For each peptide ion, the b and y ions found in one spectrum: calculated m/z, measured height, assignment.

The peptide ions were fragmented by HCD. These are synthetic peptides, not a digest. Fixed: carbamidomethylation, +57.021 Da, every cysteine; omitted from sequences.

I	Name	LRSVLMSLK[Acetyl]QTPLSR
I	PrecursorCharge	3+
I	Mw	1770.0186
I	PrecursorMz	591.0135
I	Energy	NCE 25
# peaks
    175.119: 4% (y1)
    236.648: 15% (y4(2+))
    262.151: 6% (y2)
    287.171: 8% (y5(2+))
    351.201: 6% (y6(2+))
    375.235: 2% (y3)
    394.228: 4% (b7(2+))
    436.253: 28% (y7(2+))
    450.770: 1% (b8(2+))
    456.293: 4% (b4)
    472.288: 76% (y4)
    492.795: 14% (y8(2+))
    535.823: 21% (b9(2+))
    536.311: 10% (y9(2+))
    569.377: 16% (b5)
    573.336: 67% (y5)
    599.852: 9% (b10(2+))
    601.832: 3% (y10(2+))
    650.376: 23% (b11(2+))
    700.417: 27% (b6)
    701.394: 100% (y6)
    787.449: 33% (b7)
    871.500: 42% (y7)
    900.534: 41% (b8)
    984.584: 4% (y8)
    1070.639: 20% (b9)
    1071.616: 11% (y9)
    1198.698: 6% (b10)
    1299.745: 5% (b11)

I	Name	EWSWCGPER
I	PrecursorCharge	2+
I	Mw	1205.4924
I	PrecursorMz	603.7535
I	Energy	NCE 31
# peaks
    175.119: 12% (y1)
    304.162: 1% (y2)
    309.637: 3% (y5(2+))
    316.129: 9% (b2)
    401.214: 12% (y3)
    402.677: 6% (y6(2+))
    403.161: 4% (b3)
    446.193: 2% (y7(2+))
    458.236: 79% (y4)
    539.232: 1% (y8(2+))
    618.266: 100% (y5)
    804.346: 37% (y6)
    891.378: 91% (y7)
    1077.457: 1% (y8)

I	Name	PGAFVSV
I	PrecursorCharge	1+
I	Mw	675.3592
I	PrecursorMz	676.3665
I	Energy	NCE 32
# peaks
    155.081: 12% (b2)
    205.118: 6% (y2)
    226.119: 65% (b3)
    304.187: 2% (y3)
    373.187: 100% (b4)
    451.255: 1% (y4)
    472.255: 35% (b5)
    559.287: 10% (b6)

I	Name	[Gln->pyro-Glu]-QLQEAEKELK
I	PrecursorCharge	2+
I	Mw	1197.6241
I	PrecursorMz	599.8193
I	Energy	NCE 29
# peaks
    147.113: 56% (y1)
    225.123: 24% (b2)
    260.197: 92% (y2)
    353.182: 100% (b3)
    359.211: 1% (y6(2+))
    389.239: 19% (y3)
    405.703: 2% (b7(2+))
    423.732: 8% (y7(2+))
    482.225: 48% (b4)
    487.761: 29% (y8(2+))
    517.334: 36% (y4)
    544.303: 3% (y9(2+))
    553.262: 31% (b5)
    646.377: 46% (y5)
    682.304: 13% (b6)
    717.414: 75% (y6)
    810.399: 4% (b7)
    846.457: 64% (y7)
    939.442: 72% (b8)
    974.515: 5% (y8)
    1052.526: 31% (b9)

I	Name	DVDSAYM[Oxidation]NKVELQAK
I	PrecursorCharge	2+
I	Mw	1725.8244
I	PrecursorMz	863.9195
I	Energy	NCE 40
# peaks
    147.113: 49% (y1)
    215.103: 100% (b2)
    218.150: 59% (y2)
    330.130: 45% (b3)
    346.208: 16% (y3)
    417.162: 20% (b4)
    459.293: 29% (y4)
    488.199: 16% (b5)
    588.335: 35% (y5)
    651.262: 5% (b6)
    687.404: 26% (y6)
    815.499: 11% (y7)
    929.541: 12% (y8)
    1268.546: 3% (b11)

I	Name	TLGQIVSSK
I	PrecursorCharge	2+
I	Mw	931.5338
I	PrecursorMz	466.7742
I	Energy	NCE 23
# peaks
    215.139: 35% (b2)
    234.145: 1% (y2)
    272.160: 3% (b3)
    321.177: 7% (y3)
    400.219: 2% (b4)
    416.250: 6% (y8(2+))
    420.245: 6% (y4)
    513.303: 1% (b5)
    533.329: 8% (y5)
    661.388: 4% (y6)
    718.409: 100% (y7)
    831.493: 3% (y8)

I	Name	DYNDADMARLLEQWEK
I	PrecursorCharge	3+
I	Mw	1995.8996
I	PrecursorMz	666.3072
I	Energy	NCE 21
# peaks
    279.098: 16% (b2)
    393.140: 3% (b3)
    508.167: 3% (b4)
    551.306: 2% (y8(2+))
    579.205: 1% (b5)
    583.251: 1% (b10(2+))
    586.825: 3% (y9(2+))
    590.293: 1% (y4)
    652.345: 5% (y10(2+))
    709.858: 12% (y11(2+))
    719.336: 3% (y5)
    745.377: 16% (y12(2+))
    802.891: 27% (y13(2+))
    859.912: 100% (y14(2+))

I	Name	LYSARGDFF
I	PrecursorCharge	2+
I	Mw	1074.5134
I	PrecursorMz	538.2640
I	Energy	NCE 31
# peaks
    277.155: 16% (b2)
    364.187: 4% (b3)
    641.304: 19% (y5)
    648.346: 3% (b6)
    712.341: 16% (y6)
    799.373: 100% (y7)
    962.437: 13% (y8)

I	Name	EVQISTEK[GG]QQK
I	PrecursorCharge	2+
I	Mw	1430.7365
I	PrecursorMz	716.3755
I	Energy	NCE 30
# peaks
    147.113: 5% (y1)
    229.118: 6% (b2)
    275.171: 6% (y2)
    357.177: 43% (b3)
    403.230: 8% (y3)
    470.261: 7% (b4)
    481.749: 4% (y7(2+))
    538.291: 5% (y8(2+))
    602.320: 9% (y9(2+))
    645.368: 9% (y4)
    774.410: 12% (y5)
    875.458: 24% (y6)
    962.490: 100% (y7)
    1075.574: 43% (y8)
    1203.633: 11% (y9)

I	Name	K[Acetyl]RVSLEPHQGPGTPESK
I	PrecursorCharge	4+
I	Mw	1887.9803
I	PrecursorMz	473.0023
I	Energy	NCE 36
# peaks
    147.113: 34% (y1)
    230.624: 55% (y4(2+))
    234.145: 79% (y2)
    257.161: 12% (b4(2+))
    327.214: 14% (b2)
    363.187: 31% (y3)
    426.282: 10% (b3)
    426.751: 3% (b7(2+))
    460.240: 100% (y4)
    495.280: 29% (b8(2+))
    513.314: 60% (b4)
    519.254: 5% (y10(2+))
    559.309: 29% (b9(2+))
    561.288: 5% (y5)
    567.781: 5% (y11(2+))
    587.820: 67% (b10(2+))
    618.309: 4% (y6)
    626.398: 53% (b5)
    664.857: 23% (b12(2+))
    755.441: 93% (b6)
    772.384: 14% (y8)
    852.494: 15% (b7)
    989.553: 17% (b8)